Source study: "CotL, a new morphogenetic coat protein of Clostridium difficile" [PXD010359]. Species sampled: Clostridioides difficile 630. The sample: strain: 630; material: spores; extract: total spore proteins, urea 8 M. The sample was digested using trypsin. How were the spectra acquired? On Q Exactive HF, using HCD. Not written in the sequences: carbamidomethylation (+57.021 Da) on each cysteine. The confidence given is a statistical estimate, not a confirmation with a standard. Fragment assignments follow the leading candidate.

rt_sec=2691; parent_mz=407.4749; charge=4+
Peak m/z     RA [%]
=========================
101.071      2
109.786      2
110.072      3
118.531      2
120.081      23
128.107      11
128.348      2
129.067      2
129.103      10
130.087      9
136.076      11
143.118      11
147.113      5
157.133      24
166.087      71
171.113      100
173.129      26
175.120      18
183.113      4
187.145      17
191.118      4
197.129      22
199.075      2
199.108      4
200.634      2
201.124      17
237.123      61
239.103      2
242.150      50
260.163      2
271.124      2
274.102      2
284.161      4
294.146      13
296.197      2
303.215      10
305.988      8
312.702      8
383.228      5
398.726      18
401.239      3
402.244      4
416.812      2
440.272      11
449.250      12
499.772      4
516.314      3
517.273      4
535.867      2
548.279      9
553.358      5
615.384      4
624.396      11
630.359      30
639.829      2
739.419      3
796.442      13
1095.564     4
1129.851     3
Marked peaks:
- 175.120: y1 +R
- 303.215: y2 +K
- 440.272: y3 +H
- 553.358: y4 +L
- 624.396: y5 +A
- 312.702: y5++
- 739.419: y6 +D
- 796.442: y7 +G
- 398.726: y7++
- 449.250: y8++ +T
- 499.772: y9++ +T
- 201.124: b2 +VT
- 401.239: b4 +IS
- 1095.564: y10-H2O
- 548.279: y10-H2O++
- 183.113: b2-H2O
- 296.197: b3-H2O
- 383.228: b4-H2O
- 173.129: a2
- 274.102: internal-TGD
- 110.072: imm. H
Suggested sequence: VTISIDTTGDALHKR
Chance of being right: 99%
Modified residues: none | Calculated monoisotopic mass: 1625.8737 Da | Precursor mass error: -2.0 ppm | Explained intensity: 26% | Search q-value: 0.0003 | Neutral mass: 1625.870 Da